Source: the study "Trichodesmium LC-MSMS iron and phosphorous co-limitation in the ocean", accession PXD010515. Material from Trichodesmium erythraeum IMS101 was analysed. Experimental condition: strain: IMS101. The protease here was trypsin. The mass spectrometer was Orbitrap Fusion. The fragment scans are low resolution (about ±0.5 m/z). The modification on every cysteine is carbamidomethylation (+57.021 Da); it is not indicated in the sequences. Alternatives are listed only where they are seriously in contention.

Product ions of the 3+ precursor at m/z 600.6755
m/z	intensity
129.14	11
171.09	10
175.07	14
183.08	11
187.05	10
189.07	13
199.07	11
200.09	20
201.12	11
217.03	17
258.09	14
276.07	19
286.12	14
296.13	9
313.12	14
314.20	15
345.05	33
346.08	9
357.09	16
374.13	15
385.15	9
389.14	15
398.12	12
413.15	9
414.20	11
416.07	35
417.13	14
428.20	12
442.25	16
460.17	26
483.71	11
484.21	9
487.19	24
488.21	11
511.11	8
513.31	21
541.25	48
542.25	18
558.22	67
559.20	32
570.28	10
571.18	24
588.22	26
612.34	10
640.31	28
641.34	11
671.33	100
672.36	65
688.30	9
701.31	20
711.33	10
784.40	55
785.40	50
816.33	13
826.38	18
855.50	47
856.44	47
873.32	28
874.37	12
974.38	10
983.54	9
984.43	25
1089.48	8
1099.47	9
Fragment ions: 200.09 a2, 258.09 y2-H2O, 276.07 y2, 389.14 y3, 414.20 a4 or b8++, 442.25 b4 or y4-H2O, 460.17 y4, 483.71 b10-H2O++, 513.31 a5, 541.25 b5, 542.25 b5 isotope, 571.18 y5-NH3, 588.22 y5, 612.34 a6, 640.31 b6, 641.34 b6 isotope, 671.33 b13++, 701.31 y6, 711.33 b7, 816.33 y7, 826.38 b8, 873.32 y8, 874.37 y8 isotope, 974.38 y9, 984.43 b10, 1089.48 y10, 1099.47 b11
Possible sequences: {"KVTIVVADTGDIQAIEK": "secure"}
Mods: none | Calculated monoisotopic mass: 1799.0040 Da | Precursor mass error: +0.4 ppm | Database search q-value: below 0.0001 | Source protein: Transaldolase (tal, Q119R0) | Position in protein: 11-27 | Taxon: Trichodesmium erythraeum | Order not fixed by the main ion series: K1-V5, E16-K17